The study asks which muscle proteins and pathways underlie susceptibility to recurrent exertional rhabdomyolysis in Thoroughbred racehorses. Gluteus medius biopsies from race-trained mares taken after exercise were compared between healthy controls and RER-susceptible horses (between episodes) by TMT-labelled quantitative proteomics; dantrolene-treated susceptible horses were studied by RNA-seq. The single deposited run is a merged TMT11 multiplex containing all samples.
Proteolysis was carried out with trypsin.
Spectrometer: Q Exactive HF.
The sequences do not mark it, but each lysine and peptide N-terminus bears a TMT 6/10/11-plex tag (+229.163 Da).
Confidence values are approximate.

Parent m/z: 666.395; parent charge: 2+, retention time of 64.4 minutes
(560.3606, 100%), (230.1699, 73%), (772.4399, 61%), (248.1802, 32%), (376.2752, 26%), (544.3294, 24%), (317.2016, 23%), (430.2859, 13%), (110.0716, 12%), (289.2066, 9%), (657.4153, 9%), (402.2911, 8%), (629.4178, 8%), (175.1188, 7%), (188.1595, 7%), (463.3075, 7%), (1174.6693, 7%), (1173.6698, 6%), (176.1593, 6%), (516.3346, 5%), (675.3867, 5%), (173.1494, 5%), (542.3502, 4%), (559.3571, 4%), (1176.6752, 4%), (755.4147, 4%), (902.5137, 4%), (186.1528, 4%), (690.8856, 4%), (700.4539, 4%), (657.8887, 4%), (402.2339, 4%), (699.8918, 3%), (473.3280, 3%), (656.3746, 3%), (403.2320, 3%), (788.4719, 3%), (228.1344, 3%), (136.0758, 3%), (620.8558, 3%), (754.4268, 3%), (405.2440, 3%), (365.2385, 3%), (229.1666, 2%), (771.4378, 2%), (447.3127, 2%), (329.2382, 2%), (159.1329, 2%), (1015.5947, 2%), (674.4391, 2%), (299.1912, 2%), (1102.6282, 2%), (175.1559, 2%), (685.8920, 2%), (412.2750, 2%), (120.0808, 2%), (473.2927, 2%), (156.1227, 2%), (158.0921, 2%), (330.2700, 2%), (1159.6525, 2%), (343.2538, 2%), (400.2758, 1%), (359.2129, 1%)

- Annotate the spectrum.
  376.2752,y(1)
463.3075,y(2)
560.3606,y(3)
675.3867,y(4)
788.4719,y(5)
902.5137,y(6)
1015.5947,y(7)
317.2016,b(1)
430.2859,b(2)
544.3294,b(3)
657.4153,b(4)
772.4399,b(5)
542.3502,y(3)-H2O
771.4378,y(5)-NH3
412.2750,b(2)-H2O
754.4268,b(5)-H2O
755.4147,b(5)-NH3
289.2066,a(1)
402.2911,a(2)
516.3346,a(3)
629.4178,a(4)
657.8887,p-NH3++
228.1344,int LN
230.1699,whole tag

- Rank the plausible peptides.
  SLNLDPSK
Confidence: 99%
Lower-ranked matches: none found

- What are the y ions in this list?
  y1, y2, y3, y4, y5, y6 and y7.

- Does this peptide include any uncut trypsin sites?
  None present.

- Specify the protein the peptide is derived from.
  Mitochondrial 3-ketoacyl-CoA thiolase-like protein (ACAA2, K9K2H8), residues 333 to 340.

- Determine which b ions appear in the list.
  b1, b2, b3, b4 and b5.